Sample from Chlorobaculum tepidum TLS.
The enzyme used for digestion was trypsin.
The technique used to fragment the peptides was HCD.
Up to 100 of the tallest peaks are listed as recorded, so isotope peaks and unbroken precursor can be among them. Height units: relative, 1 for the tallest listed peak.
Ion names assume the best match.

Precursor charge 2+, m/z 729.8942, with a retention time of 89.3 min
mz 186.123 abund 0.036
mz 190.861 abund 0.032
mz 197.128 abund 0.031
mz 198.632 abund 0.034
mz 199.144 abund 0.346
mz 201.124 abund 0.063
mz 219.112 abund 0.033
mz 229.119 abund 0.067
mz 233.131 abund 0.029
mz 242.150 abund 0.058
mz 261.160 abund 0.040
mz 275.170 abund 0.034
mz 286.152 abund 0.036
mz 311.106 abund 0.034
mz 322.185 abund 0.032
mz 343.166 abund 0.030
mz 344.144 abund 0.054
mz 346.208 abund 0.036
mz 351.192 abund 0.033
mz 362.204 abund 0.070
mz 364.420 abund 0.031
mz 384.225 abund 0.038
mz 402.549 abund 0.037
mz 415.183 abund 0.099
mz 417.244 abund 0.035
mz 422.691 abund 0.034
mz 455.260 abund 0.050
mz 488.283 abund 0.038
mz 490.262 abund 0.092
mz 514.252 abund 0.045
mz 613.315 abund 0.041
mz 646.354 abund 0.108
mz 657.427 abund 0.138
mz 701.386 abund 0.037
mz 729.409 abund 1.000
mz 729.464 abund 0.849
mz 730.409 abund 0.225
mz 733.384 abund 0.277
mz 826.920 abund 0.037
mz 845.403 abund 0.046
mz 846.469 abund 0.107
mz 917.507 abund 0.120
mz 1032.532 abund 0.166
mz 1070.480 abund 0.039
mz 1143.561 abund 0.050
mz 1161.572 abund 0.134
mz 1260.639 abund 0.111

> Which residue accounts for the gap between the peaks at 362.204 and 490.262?
The separation is 128.058, consistent with glutamine (Q) at residue mass 128.059.

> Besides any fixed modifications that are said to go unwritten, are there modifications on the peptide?
Modifications to report: none.

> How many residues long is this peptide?
The peptide has 15 residues.

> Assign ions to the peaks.
y4 at 362.204, y5 at 490.262, y7 at 646.354, y8 at 733.384, y9 at 846.469, y10 at 917.507, y11 at 1032.532, y12 at 1161.572, y13 at 1260.639, b2 at 199.144, b6 at 613.315, y12-18 at 1143.561, int(IS) at 201.124, int(VE) at 229.119, int(VED) at 344.144, int(VEDA) at 415.183

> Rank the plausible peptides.
1. VVVEDAISGVQAGSK (secure)

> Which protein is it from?
Hydrolase, haloacid dehalogenase-like family (CT1315, Q8KCU5), residues 193 to 207.

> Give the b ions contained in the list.
b2 and b6.